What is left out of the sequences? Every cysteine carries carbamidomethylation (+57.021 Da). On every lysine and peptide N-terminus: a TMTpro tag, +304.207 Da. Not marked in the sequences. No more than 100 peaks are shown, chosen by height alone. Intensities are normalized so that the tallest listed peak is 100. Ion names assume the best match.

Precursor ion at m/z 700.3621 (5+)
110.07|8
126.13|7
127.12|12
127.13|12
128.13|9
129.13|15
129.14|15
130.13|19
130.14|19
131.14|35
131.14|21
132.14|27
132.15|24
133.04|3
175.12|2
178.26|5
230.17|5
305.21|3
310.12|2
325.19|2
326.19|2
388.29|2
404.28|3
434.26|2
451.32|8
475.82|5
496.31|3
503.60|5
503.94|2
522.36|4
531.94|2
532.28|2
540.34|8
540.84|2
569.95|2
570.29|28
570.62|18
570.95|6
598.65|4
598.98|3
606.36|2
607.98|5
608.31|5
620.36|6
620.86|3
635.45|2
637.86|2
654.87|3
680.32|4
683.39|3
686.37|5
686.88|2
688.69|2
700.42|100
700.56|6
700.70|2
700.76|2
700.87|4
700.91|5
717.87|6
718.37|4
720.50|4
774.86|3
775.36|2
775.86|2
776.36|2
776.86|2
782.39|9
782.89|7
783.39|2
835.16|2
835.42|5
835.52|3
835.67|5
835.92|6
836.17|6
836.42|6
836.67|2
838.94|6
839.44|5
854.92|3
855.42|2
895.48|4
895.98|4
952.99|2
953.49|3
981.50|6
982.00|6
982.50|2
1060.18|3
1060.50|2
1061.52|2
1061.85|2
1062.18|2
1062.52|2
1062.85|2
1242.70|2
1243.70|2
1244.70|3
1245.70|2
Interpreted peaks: 451.32 -> y1 +K | 522.36 -> y2 +A | 635.45 -> y3 +L | 835.52 -> y5 +AE | 496.31 -> y6++ +R | 637.86 -> y9++ +AD(-18.01)D | 717.87 -> y10++ +C | 782.39 -> y11++ +E | 838.94 -> y12++ +L | 895.48 -> y13++ +L | 952.99 -> y14++ +D | 981.50 -> y15++ +G | 404.28 -> b1 +V | 475.82 -> b3++ +NK | 540.34 -> b4++ +E | 620.36 -> b5++ +C | 531.94 -> b8+++ +CHG | 854.92 -> b9++ +D | 570.29 -> b9+++ | 607.98 -> b10+++ +L | 688.69 -> b12+++ +LE | 310.12 -> internal HGD | 110.07 -> immonium H | 133.04 -> immonium C(cam) | 305.21 -> intact tag | 126.13 -> reporter | 127.12 -> reporter | 127.13 -> reporter | 128.13 -> reporter | 129.13 -> reporter | 129.14 -> reporter | 130.13 -> reporter | 130.14 -> reporter | 131.14 -> reporter | 131.14 -> reporter | 132.14 -> reporter | 132.15 -> reporter | 532.28 -> b8+++ M+1 | 540.84 -> b4++ M+1 | 570.62 -> b9+++ M+1 | 570.95 -> b9+++ M+2 | 608.31 -> b10+++ M+1 | 620.86 -> b5++ M+1 | 718.37 -> y10++ M+1 | 782.89 -> y11++ M+1 | 783.39 -> y11++ M+2 | 839.44 -> y12++ M+1 | 855.42 -> b9++ M+1 | 895.98 -> y13++ M+1 | 953.49 -> y14++ M+1 | 982.00 -> y15++ M+1 | 982.50 -> y15++ M+2
Top hit: VNKECCHGDLLECAD(-18.01)DRAELAK
Reliability: 45%
Also possible: VNKECCHGDLLECADD(-18.01)RAELAK (prob. 45%)
These differ only in where the modification sits.
Protein match: Albumin (Alb, P07724)
Residues: 265-286
Species: Mus musculus
Measured neutral mass: 3496.774 Da

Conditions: Species of origin: Mus musculus. Sample details: material: heart. Proteins were digested with trypsin. MS/MS on Orbitrap Fusion Lumos, fragmentation by HCD.